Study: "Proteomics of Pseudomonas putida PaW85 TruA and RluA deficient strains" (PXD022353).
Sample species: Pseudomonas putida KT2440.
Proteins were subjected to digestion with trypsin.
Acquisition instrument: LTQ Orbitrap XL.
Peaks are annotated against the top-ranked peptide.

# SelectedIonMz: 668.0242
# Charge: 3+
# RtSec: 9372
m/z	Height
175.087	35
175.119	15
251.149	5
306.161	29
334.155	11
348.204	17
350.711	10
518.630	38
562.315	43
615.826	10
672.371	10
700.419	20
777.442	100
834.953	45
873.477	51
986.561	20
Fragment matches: y1 +R = 175.12, y6 = 700.42, y6^2+ = 350.71, y11^2+ = 615.83, y12^2+ +L = 672.37, y14^2+ +PL = 777.44, y14^3+ = 518.63, y15^2+ +D = 834.95, b2 +FW = 334.16, a2 = 306.16
Potential peptides:
1. FWDPLLAKDTN[+0.9840]GALQRR (prob. 90%)
Modified residues: deamidation on N11 | Molecular formula: C90H140N26O26 | Calculated mass: 2001.0432 Da | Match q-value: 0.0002 | Source protein: Pyruvate dehydrogenase E1 component (aceE, Q88QZ5) | Organism: Pseudomonas putida | Precursor neutral mass: 2001.051 Da | Order taken from the database: F1-W2, P4-L5, A7-N11, G12-R16